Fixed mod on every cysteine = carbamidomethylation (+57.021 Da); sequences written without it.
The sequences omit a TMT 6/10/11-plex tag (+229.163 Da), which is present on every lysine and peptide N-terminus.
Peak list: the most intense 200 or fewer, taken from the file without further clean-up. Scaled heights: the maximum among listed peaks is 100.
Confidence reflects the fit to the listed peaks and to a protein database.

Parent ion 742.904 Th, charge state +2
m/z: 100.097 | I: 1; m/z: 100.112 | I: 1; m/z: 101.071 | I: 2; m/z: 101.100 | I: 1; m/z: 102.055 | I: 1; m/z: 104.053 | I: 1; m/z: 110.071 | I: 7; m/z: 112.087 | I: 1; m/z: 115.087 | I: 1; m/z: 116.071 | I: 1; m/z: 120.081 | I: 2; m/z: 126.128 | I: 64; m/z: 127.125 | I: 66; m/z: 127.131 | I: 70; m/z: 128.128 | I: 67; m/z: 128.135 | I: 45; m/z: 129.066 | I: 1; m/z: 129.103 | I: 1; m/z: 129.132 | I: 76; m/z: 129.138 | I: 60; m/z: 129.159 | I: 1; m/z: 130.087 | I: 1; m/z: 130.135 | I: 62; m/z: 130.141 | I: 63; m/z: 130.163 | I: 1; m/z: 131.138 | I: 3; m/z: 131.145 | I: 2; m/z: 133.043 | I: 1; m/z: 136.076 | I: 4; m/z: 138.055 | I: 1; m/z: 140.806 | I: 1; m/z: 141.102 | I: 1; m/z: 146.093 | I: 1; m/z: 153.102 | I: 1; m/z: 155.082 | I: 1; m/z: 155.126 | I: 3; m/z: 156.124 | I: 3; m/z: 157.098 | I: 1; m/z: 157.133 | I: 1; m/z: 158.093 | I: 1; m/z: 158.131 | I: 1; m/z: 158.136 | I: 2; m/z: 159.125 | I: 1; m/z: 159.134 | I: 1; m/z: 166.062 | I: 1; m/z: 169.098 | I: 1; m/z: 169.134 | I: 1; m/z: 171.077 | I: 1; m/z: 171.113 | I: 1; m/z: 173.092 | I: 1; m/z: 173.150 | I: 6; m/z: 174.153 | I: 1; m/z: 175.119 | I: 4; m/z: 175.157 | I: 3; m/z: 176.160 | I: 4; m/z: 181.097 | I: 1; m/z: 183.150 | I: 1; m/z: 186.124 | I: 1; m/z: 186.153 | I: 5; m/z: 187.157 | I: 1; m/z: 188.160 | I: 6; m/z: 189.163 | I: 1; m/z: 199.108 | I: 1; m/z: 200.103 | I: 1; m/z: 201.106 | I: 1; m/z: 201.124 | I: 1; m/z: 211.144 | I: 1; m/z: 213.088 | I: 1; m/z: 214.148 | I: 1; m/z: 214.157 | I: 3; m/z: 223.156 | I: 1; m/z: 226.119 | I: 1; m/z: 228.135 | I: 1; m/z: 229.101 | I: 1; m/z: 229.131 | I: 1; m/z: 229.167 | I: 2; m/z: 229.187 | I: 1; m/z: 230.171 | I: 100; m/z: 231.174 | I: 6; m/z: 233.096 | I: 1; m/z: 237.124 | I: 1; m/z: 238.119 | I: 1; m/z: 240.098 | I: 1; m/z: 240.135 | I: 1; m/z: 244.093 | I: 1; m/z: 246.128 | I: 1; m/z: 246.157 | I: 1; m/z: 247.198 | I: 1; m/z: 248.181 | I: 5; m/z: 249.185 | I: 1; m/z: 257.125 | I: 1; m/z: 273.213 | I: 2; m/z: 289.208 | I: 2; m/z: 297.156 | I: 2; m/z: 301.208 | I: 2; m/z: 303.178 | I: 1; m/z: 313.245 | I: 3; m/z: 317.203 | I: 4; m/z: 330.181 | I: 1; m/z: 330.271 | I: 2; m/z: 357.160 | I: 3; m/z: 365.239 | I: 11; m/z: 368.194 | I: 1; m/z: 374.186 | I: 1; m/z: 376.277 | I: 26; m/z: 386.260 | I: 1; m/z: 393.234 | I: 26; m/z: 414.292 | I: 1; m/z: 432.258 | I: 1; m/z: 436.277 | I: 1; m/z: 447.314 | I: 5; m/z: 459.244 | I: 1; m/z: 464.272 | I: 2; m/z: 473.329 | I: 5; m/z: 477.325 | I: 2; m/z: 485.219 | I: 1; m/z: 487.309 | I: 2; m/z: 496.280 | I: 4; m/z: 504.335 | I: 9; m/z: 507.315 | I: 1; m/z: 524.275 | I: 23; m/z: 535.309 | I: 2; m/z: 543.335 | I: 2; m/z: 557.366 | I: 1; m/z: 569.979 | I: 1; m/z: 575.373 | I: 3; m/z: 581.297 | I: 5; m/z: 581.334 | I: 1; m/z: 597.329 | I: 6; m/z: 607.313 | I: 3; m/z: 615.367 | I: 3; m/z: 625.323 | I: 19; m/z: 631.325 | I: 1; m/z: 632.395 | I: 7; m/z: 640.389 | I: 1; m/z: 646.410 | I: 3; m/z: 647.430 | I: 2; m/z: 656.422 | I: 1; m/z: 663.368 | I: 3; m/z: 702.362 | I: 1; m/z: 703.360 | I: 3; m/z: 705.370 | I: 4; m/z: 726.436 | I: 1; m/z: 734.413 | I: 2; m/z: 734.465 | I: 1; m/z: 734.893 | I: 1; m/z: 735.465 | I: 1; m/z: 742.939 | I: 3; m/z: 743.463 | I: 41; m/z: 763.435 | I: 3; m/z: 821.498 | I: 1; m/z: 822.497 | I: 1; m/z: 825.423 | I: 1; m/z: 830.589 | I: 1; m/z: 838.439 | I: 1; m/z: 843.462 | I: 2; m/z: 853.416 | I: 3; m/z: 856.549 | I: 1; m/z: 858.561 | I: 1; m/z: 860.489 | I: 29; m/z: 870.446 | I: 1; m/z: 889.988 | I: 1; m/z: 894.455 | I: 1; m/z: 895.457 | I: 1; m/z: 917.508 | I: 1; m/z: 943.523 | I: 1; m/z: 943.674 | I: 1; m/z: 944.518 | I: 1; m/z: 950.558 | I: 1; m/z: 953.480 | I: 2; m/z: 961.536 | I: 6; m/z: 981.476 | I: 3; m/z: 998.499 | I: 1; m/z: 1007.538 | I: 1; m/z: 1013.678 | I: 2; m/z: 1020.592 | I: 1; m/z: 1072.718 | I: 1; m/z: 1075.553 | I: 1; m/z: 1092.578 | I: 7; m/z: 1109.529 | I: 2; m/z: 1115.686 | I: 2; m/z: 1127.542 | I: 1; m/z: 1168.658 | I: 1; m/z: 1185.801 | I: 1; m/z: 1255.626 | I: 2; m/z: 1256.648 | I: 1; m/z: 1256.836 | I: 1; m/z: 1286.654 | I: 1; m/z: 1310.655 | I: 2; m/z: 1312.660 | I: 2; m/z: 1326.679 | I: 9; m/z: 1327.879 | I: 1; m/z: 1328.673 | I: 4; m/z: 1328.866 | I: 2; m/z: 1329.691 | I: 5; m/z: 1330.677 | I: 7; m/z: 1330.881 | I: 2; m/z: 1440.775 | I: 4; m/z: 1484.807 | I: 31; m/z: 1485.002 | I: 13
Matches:
  YMTPMQQK [99%]
Elemental formula: C60[13C]8H111N13[15N]2O17S2
Calculated mass: 1483.7933 Da
Explained intensity: 77%
Protein's organism: Homo sapiens
Observed mass: 1483.793 Da
Matched peaks: imm. Q at 101.071; imm. M at 104.053; reporter at 126.128; reporter at 127.125; reporter at 127.131; reporter at 128.128; reporter at 128.135; reporter at 129.132; reporter at 129.138; reporter at 130.135; reporter at 130.141; reporter at 131.138; reporter at 131.145; imm. Y at 136.076; cleaved tag at 230.171; cleaved tag isotope at 231.174; PMQ internal at 357.160; a1 at 365.239; y1 at 376.277; b1 at 393.234; PMQQ internal at 485.219; y2-17 at 487.309; a2 at 496.280; y2 at 504.335; b2 at 524.275; a3 at 597.329; b3-18 at 607.313; y3-17 at 615.367; b3 at 625.323; y3 at 632.395; y4 at 763.435; a5 at 825.423; y5-17 at 843.462; b5 at 853.416; y5 at 860.489; y6-18 at 943.523; y6-17 at 944.518; a6 at 953.480; y6 at 961.536; b6 at 981.476; y7-17 at 1075.553; y7 at 1092.578; b7 at 1109.529; precursor at 1484.807

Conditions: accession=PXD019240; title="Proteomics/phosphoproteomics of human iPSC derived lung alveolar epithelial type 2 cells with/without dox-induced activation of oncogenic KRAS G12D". The origin of the sample is Homo sapiens. Sample conditions: strain: iPSC line with NKX2-1 GFP and SFTPC tdTomato reporters; material: iPSC-derived alveolar epithelial type 2 cells; genotype: doxycycline-inducible KRAS G12D in AAVS1; extract: whole proteome; tmt mix: doxycycline vs vehicle. Peptides were produced with trypsin as the protease. Which instrument? Q Exactive HF-X. The software merged each recognised isotope cluster into one peak at charge 1.